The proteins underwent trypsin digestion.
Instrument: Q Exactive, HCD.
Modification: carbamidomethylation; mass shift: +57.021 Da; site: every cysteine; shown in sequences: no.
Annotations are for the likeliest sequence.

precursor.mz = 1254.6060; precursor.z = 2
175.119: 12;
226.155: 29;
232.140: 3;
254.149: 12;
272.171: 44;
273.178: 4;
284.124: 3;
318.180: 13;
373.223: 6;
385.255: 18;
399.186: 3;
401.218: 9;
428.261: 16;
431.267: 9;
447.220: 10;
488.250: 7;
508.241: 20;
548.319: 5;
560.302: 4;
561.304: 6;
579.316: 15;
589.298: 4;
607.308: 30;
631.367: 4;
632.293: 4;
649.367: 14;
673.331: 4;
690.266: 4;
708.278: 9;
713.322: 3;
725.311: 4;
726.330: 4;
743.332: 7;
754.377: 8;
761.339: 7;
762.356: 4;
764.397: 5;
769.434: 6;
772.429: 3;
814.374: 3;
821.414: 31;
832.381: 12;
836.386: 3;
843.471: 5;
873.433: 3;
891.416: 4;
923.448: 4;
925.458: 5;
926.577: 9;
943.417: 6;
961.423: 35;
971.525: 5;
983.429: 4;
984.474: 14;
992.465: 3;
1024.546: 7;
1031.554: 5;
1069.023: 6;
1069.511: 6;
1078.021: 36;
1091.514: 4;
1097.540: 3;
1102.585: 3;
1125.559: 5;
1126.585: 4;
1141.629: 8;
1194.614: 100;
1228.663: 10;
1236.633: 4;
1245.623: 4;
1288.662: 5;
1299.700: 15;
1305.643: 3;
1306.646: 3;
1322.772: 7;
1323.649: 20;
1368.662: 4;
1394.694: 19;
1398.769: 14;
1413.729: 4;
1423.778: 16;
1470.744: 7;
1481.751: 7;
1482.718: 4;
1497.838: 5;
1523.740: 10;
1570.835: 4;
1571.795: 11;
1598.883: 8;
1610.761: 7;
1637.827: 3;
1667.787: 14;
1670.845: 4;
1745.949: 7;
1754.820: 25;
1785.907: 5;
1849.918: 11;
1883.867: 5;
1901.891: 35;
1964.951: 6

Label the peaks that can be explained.
175.119 y(1) +R, 272.171 y(2) +P, 385.255 y(3) +L, 548.319 y(4) +Y, 649.367 y(5) +T, 764.397 y(6) +D, 821.414 y(7) +G, 984.474 y(8) +Y, 1194.614 y(10) +PL, 1323.649 y(11) +E, 1394.694 y(12) +A, 1523.740 y(13) +E, 1610.761 y(14) +S, 1667.787 y(15) +G, 1754.820 y(16) +S, 1901.891 y(17) +F, 1078.021 y(20)++ +PGV, 508.241 b(5), 607.308 b(6) +V, 754.377 b(7) +F, 1305.643 y(11)-H2O, 1883.867 y(17)-H2O, 992.465 y(18)-NH3++, 1069.023 y(20)-H2O++, 1069.511 y(20)-NH3++, 589.298 b(6)-H2O, 579.316 a(6), 254.149 internal-PGV, 284.124 internal-EPG, 401.218 internal-PGVF, 488.250 internal-PGVFS, 1306.646 y(11)-H2O iso1

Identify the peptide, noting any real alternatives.
(pyro)-QLEPGVFSGSEAEPLYGDTYLPR (99%)

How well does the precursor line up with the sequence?
m/z (calc) = 1254.6001; error = +4.7 ppm.

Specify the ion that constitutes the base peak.
m/z 1194.614, ion y(10), the last 10 residues (PLYGDTYLPR), charge 1+.